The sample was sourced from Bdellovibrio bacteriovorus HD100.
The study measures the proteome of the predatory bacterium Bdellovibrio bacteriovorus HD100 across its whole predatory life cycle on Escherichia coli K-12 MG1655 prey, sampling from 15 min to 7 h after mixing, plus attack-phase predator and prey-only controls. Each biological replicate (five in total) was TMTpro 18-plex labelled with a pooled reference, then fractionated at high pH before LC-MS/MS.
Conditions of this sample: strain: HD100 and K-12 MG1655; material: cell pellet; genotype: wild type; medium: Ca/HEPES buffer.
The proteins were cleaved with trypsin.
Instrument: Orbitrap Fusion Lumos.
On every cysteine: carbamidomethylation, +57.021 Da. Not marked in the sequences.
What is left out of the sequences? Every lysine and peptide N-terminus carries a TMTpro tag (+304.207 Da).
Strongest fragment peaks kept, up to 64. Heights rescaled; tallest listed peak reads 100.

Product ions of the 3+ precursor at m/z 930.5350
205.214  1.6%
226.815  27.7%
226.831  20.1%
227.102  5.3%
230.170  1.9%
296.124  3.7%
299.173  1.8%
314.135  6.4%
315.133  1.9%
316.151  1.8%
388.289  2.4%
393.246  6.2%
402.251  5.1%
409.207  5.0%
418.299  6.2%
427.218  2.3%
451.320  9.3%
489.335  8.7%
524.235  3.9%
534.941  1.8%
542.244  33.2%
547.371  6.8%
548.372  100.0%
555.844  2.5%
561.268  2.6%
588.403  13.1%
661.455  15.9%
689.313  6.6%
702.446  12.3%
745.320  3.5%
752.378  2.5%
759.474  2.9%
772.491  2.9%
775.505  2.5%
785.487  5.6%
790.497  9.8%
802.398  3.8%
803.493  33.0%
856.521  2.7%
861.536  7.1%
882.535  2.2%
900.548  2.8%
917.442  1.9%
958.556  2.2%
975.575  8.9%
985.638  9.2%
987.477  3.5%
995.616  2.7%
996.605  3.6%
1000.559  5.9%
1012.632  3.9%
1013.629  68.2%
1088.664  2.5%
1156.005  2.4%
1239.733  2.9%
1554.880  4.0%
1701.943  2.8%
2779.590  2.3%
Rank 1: LAVNTPIPESLDFLNAELPK (prob. 0.99)
Molecular formula: C116[13C]14H211N25[15N]4O37
Explained intensity: 76%
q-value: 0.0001
From protein: Metallopeptidase (Bd3547, Q6MHJ4)
Position in protein: 274-293
Measured neutral mass: 2788.583 Da
Stretches of unproven order: P8-E9, S10-D12
Ions assigned:
205.214  1.6% (none)
226.815  27.7% (none)
226.831  20.1% (none)
227.102  5.3% (int PE)
230.170  1.9% (none)
296.124  3.7% (int PES-H2O)
299.173  1.8% (int LNA)
314.135  6.4% (int PES)
315.133  1.9% (int NAE)
316.151  1.8% (int SLD)
388.289  2.4% (none)
393.246  6.2% (none)
402.251  5.1% (none)
409.207  5.0% (none)
418.299  6.2% (b1)
427.218  2.3% (int IPES)
451.320  9.3% (y1)
489.335  8.7% (b2)
524.235  3.9% (none)
534.941  1.8% (none)
542.244  33.2% (int PESLD)
547.371  6.8% (none)
548.372  100.0% (y2)
555.844  2.5% (none)
561.268  2.6% (none)
588.403  13.1% (b3)
661.455  15.9% (y3)
689.313  6.6% (int PESLDF)
702.446  12.3% (b4)
745.320  3.5% (none)
752.378  2.5% (none)
759.474  2.9% (none)
772.491  2.9% (y4-H2O)
775.505  2.5% (none)
785.487  5.6% (b5-H2O)
790.497  9.8% (y4)
802.398  3.8% (none)
803.493  33.0% (b5)
856.521  2.7% (none)
861.536  7.1% (y5)
882.535  2.2% (b6-H2O)
900.548  2.8% (b6)
917.442  1.9% (none)
958.556  2.2% (y6-NH3)
975.575  8.9% (y6)
985.638  9.2% (a7)
987.477  3.5% (none)
995.616  2.7% (b7-H2O)
996.605  3.6% (b7-NH3)
1000.559  5.9% (none)
1012.632  3.9% (none)
1013.629  68.2% (b7)
1088.664  2.5% (y7)
1156.005  2.4% (none)
1239.733  2.9% (b9)
1554.880  4.0% (b12)
1701.943  2.8% (b13)
2779.590  2.3% (none)